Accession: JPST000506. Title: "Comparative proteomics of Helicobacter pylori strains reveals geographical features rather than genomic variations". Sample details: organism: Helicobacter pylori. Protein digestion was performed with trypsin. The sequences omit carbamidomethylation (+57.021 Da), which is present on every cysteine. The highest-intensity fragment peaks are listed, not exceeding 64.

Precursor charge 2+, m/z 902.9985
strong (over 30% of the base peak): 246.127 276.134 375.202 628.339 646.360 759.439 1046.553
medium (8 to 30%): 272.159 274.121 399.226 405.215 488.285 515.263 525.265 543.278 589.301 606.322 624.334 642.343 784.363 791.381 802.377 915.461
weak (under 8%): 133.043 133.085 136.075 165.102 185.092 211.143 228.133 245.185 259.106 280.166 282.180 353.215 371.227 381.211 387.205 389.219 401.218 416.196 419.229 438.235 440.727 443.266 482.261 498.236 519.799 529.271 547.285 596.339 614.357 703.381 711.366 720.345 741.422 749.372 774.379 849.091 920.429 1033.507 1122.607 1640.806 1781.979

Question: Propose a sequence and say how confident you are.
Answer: FQVISALPSLTGSVCLL [0.99]

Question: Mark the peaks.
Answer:
immonium C(cam) 133.04
internal PS 185.09
internal LP 211.14
internal QV 228.13
y2 245.19
internal CL-28 246.13
b2-17 259.11
internal ISA 272.16
internal CL 274.12
b2 276.13
internal ALP 282.18
internal VISA 371.23
b3 375.20
y3-18 387.21
internal PSLT 399.23
y3 405.22
b4 488.29
internal PSLTGS 543.28
b6-18 628.34
b6 646.36
b7-18 741.42
b7 759.44
y10 1046.55